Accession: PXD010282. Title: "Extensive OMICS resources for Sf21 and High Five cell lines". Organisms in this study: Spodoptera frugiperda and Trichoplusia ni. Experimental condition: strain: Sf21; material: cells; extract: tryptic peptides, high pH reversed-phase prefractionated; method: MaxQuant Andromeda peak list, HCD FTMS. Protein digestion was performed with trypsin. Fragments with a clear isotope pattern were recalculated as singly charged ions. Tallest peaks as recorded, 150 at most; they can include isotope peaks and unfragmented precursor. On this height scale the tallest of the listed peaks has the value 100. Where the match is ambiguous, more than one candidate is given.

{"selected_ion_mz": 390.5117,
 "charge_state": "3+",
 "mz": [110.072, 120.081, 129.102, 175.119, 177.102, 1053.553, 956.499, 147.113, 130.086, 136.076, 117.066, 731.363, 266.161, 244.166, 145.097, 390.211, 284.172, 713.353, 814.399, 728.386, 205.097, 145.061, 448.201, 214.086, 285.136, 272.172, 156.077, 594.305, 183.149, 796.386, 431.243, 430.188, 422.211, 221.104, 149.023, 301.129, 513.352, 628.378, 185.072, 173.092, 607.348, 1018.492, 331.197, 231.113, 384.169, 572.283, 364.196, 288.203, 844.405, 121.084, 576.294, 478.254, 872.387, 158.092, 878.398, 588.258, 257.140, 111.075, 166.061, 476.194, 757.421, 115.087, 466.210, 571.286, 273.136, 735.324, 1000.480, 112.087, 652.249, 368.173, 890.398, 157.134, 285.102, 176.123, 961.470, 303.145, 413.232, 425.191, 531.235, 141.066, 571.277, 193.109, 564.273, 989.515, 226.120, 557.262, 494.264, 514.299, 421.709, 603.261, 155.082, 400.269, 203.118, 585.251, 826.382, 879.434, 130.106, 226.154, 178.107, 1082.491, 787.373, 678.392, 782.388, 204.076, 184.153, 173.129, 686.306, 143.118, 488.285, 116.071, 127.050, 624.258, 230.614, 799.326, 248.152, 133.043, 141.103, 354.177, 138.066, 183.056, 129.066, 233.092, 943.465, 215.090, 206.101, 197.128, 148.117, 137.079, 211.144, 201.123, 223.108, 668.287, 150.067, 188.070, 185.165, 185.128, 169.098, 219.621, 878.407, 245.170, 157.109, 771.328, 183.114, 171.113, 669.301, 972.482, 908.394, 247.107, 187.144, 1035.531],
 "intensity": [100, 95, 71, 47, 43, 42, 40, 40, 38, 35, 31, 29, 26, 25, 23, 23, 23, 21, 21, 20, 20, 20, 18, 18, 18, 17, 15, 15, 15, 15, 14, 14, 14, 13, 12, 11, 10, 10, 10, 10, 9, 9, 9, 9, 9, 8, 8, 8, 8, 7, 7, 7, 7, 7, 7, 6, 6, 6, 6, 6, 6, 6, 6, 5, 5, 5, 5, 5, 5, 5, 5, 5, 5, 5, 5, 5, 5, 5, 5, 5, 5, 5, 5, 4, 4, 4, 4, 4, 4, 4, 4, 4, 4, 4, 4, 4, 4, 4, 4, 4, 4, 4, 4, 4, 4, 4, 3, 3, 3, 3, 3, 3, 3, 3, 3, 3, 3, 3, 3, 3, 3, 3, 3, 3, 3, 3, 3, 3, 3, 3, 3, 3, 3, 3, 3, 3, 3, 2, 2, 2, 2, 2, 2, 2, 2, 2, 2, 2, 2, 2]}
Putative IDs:
#1 SGFM[+15.9949]HYFHK (firm, 99%)
PTMs: oxidation on M4 | Chemical formula: C55H72N14O13S | Monoisotopic mass: 1168.5124 Da | Bonds covered: 8 of 8 | Observed mass: 1168.513 Da
Annotation: 110.072: imm H; 120.081: imm F; 129.102: y1-H2O+; 147.113: y1+; 130.086: y1-NH3+; 136.076: imm Y; 117.066: a2+; 731.363: y5+; 266.161: y2-H2O+; 284.172: y2+; 814.399: y6-CH4SO+; 145.061: b2+; 448.201: internal HYF; 594.305: y4+; 431.243: y3+; 1018.492: y8-CH4SO+; 121.084: imm F isotope; 576.294: y4-H2O+; 878.398: y6+; 111.075: imm H isotope; 961.470: y7-CH4SO+; 413.232: y3-H2O+; 130.106: y1-H2O+ isotope; 1082.491: y8+; 127.050: b2-H2O+; 148.117: y1+ isotope; 137.079: imm Y isotope